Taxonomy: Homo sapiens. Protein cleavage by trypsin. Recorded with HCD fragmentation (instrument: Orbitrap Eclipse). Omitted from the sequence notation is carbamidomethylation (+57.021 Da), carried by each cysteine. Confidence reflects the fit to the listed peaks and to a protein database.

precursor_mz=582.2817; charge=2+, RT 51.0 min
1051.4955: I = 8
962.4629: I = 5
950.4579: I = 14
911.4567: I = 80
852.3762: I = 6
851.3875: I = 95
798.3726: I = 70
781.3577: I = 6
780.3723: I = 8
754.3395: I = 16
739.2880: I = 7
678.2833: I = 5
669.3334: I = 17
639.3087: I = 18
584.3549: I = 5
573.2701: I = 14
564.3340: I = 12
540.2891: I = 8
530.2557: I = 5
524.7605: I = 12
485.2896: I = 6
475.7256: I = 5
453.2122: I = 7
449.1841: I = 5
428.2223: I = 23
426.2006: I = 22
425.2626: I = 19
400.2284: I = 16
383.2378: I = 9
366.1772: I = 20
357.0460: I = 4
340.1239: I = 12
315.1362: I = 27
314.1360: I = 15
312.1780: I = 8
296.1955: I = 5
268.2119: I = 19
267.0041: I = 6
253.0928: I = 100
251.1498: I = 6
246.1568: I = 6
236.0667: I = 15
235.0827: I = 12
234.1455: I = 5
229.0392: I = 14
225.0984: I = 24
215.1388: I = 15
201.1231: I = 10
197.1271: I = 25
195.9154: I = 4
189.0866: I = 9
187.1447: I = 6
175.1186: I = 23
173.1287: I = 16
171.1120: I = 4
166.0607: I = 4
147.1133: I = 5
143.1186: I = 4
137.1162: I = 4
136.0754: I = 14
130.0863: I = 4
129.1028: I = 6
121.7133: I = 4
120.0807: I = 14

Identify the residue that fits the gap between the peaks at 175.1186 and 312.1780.
That is a gap of 137.0594, so it matches histidine (H) (residue mass 137.0589).

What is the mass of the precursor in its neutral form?
1162.549 Da, the result of (m/z minus 1.00728) times 2.

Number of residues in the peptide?
The peptide has 9 residues.

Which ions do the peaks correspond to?
| m/z | ion |
|---|---|
| 253.0928 | b2 |
| 911.4567 | y7 |
| 798.3726 | y6 |
| 225.0984 | a2 |
| 175.1186 | y1 |
| 366.1772 | b3 |
| 425.2626 | y3 |
| 669.3334 | y5 |
| 573.2701 | prec-18^2+ |
| 524.7605 | y8^2+ |
| 235.0827 | b2-18 |
| 540.2891 | y4 |
| 312.1780 | y2 |
| 739.2880 | b6 |
| 251.1498 | internal-HL |
| 852.3762 | b7 |

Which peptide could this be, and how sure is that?
* DHLEEDIHR (confidence 90%)

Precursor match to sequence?
Using the theoretical m/z of 582.2756, one obtains an error of +10.4 ppm.

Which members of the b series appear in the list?
b2, b3, b6 and b7.

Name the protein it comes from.
Neurofilament medium polypeptide (NEFM, P07197), residues 176 to 184.